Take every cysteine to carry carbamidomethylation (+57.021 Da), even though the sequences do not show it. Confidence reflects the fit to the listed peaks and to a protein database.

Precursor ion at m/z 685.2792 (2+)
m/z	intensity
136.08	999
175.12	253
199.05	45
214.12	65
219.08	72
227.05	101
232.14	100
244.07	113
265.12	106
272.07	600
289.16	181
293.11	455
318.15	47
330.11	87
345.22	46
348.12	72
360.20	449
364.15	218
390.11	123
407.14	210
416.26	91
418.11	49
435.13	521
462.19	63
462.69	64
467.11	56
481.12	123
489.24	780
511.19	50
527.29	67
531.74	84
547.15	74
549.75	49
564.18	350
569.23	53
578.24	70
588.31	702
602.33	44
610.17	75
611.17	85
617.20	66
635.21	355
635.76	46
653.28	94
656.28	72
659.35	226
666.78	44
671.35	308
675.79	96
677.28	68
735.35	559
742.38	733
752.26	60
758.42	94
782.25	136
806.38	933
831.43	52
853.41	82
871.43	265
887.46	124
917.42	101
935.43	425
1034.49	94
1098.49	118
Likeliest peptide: CQ(-17.03)YEAM(+15.99)VEANR
Confidence in the match: fairly high
Monoisotopic mass: 1368.5438 Da
Taxon: Homo sapiens
Observed mass: 1368.544 Da
Residues the ladder does not order: C1-Q2
Marked peaks:
136.08	999	immonium Y
175.12	253	y1
199.05	45	none
214.12	65	none
219.08	72	int(AM(+15.99))
227.05	101	none
232.14	100	none
244.07	113	a2
265.12	106	int(YE-CO)
272.07	600	b2
289.16	181	y2
293.11	455	int(YE)
318.15	47	int(AM(+15.99)V)
330.11	87	int(EAM(+15.99)-H2O)
345.22	46	none
348.12	72	int(EAM(+15.99))
360.20	449	y3
364.15	218	int(YEA)
390.11	123	none
407.14	210	a3
416.26	91	none
418.11	49	b3-NH3
435.13	521	b3
462.19	63	none
462.69	64	none
467.11	56	none
481.12	123	none
489.24	780	y4
511.19	50	int(YEAM(+15.99))
527.29	67	none
531.74	84	none
547.15	74	b4-NH3
549.75	49	y9(2+)
564.18	350	b4
569.23	53	none
578.24	70	none
588.31	702	y5
602.33	44	none
610.17	75	none
611.17	85	none
617.20	66	b5-H2O
635.21	355	b5
635.76	46	none
653.28	94	precursor-CH4SO(2+)
656.28	72	none
659.35	226	none
666.78	44	none
671.35	308	y6-CH4SO
675.79	96	none
677.28	68	none
735.35	559	y6
742.38	733	y7-CH4SO
752.26	60	none
758.42	94	none
782.25	136	b6
806.38	933	y7
831.43	52	none
853.41	82	none
871.43	265	y8-CH4SO
887.46	124	none
917.42	101	y8-H2O
935.43	425	y8
1034.49	94	y9-CH4SO
1098.49	118	y9

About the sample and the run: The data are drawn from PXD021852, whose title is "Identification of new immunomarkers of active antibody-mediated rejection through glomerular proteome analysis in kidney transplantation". The sample was prepared from Homo sapiens. The sample: material: laser-microdissected glomeruli from FFPE kidney allograft biopsy. Proteolysis: trypsin. The peptides were measured on Orbitrap Fusion Lumos.